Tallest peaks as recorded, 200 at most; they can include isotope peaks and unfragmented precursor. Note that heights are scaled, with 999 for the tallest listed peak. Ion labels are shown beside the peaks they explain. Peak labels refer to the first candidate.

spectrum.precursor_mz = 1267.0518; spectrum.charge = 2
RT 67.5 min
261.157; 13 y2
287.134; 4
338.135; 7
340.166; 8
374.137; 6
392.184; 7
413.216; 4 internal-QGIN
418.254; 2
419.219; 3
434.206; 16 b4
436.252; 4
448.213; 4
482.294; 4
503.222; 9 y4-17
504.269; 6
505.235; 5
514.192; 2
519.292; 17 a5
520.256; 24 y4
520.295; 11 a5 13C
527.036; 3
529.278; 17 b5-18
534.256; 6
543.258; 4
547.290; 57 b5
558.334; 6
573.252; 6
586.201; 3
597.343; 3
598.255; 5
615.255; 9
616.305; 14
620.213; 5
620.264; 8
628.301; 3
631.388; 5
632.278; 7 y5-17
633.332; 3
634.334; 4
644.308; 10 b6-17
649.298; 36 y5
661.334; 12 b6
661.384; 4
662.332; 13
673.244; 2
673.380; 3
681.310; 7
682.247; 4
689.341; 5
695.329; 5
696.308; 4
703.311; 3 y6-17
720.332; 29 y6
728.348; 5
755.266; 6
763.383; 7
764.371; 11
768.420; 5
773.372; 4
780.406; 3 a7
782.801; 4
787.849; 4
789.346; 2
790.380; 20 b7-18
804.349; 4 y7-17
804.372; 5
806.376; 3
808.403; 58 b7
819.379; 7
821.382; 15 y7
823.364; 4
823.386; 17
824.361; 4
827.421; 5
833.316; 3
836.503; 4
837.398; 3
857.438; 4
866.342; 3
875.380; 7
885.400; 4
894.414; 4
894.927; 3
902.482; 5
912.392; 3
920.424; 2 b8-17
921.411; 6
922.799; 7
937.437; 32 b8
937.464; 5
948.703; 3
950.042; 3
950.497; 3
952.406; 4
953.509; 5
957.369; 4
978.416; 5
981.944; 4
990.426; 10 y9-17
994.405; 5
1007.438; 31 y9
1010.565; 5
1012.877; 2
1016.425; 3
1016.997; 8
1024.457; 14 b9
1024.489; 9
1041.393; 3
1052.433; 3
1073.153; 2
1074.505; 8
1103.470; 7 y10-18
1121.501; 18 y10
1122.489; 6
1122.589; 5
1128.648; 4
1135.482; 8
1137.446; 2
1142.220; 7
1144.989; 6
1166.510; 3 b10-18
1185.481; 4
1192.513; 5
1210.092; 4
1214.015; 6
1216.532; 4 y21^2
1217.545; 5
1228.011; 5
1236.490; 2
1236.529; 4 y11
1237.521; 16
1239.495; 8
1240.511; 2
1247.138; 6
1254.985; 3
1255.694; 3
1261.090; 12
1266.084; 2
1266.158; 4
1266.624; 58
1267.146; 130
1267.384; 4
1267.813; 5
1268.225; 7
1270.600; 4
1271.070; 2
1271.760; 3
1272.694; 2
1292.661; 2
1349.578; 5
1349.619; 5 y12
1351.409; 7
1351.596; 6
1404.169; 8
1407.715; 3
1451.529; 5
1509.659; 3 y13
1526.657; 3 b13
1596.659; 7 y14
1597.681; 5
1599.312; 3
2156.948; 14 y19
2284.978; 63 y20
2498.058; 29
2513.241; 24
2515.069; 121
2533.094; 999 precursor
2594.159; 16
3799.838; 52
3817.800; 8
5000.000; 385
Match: TFQGINFESC(cam)LDNGETAEQMNK
Confidence in the match: firm
PTMs: carbamidomethylation on C10; Chemical formula: C105H161N29O40S2; Error: -0.3 ppm; Cleavages seen: 18 of 21; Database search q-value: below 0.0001; Precursor neutral mass: 2532.089 Da

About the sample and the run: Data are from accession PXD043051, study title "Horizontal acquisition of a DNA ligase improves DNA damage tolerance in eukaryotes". The material is from Adineta vaga. Sample details: material: whole animal soluble protein extract. Digestion: trypsin. Instrument used: timsTOF Pro.